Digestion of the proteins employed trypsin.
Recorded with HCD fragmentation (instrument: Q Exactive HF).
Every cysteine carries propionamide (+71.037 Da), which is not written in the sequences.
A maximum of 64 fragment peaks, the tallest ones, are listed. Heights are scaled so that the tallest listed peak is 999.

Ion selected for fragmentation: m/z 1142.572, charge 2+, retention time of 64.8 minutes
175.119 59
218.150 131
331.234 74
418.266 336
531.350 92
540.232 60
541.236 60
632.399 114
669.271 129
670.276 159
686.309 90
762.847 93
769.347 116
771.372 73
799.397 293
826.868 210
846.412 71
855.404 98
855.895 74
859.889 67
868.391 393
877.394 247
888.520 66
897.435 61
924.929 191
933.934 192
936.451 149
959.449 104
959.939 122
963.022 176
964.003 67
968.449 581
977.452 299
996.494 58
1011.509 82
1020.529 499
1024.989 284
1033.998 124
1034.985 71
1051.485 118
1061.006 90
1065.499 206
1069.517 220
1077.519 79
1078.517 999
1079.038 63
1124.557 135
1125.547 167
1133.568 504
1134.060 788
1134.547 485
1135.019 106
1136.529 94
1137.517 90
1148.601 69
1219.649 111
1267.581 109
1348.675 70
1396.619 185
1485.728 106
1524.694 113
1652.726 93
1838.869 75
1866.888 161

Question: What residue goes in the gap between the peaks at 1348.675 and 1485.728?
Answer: gap=137.053; residue=histidine (H); residue mass=137.059

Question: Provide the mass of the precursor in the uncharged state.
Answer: M = (m/z − 1.00728) × 2 = 2283.129 Da.

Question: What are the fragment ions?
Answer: 218.15 = y(2); 331.23 = y(3); 418.27 = y(4); 531.35 = y(5); 632.40 = y(6); 888.52 = y(8); 1148.60 = y(10); 1219.65 = y(11); 1348.68 = y(12); 1485.73 = y(13); 963.02 = y(17)++; 1020.53 = y(18)++; 686.31 = b(6); 799.40 = b(7); 936.45 = b(8); 1065.50 = b(9); 1136.53 = b(10); 1267.58 = b(11); 1396.62 = b(12); 1524.69 = b(13); 762.85 = b(13)++; 1652.73 = b(14); 826.87 = b(14)++; 877.39 = b(15)++; 1866.89 = b(16); 933.93 = b(16)++; 977.45 = b(17)++; 1034.00 = b(18)++; 1069.52 = b(19)++; 1011.51 = y(18)-H2O++; 868.39 = b(15)-H2O++; 924.93 = b(16)-H2O++; 968.45 = b(17)-H2O++; 1024.99 = b(18)-H2O++; 1061.01 = b(19)-NH3++; 1838.87 = a(16); 1133.57 = precursor-H2O++; 1134.06 = precursor-NH3++

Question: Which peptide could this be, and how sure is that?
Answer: EDDRVAIHEAMEQQTISIAK [confident]

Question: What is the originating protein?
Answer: DNA replication licensing factor MCM5 (MCM5, P33992), residues 452 to 471.

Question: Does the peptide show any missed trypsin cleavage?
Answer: Missed cleavage count: 1; located after R4.